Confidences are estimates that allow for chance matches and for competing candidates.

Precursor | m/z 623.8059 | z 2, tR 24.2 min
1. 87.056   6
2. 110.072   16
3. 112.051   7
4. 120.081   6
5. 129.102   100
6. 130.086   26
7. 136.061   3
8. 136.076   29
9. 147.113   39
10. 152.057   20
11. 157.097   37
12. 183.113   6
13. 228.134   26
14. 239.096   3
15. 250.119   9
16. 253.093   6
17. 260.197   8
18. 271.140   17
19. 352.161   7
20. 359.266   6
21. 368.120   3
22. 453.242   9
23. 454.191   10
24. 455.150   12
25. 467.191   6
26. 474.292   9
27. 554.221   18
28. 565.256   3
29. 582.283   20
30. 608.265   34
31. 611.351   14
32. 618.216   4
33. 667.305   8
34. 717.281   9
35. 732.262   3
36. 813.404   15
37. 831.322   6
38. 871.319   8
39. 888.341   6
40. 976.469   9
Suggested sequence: (carb)-LNYSDHDVIK - almost certain
Precursor error: -1.4 ppm; Bonds covered: 8 of 9; From protein: AP-2 complex subunit mu (AP2M1, Q96CW1); Organism: Homo sapiens; Observed mass: 1245.597 Da
Ion assignments: 147.113 (y1); 260.197 (y2); 359.266 (y3); 474.292 (y4); 611.351 (y5); 813.404 (y7); 976.469 (y8); 157.097 (b1); 271.140 (b2); 888.341 (b7); 130.086 (y1-NH3); 871.319 (b7-NH3); 129.102 (a1); 253.093 (internal DH); 352.161 (internal HDV); 368.120 (internal DHD); 455.150 (internal SDHD); 467.191 (internal DHDV); 87.056 (immonium N); 110.072 (immonium H); 136.076 (immonium Y)

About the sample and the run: The sample was prepared from Homo sapiens. Conditions of this sample: material: lung tissue; clinical group: adjacent non-tumor lung; method: label-free LC-MS/MS, Q Exactive, basic reversed-phase fractionation; fraction: bRPLC fraction 05. Proteolysis was carried out with trypsin. These are HCD spectra.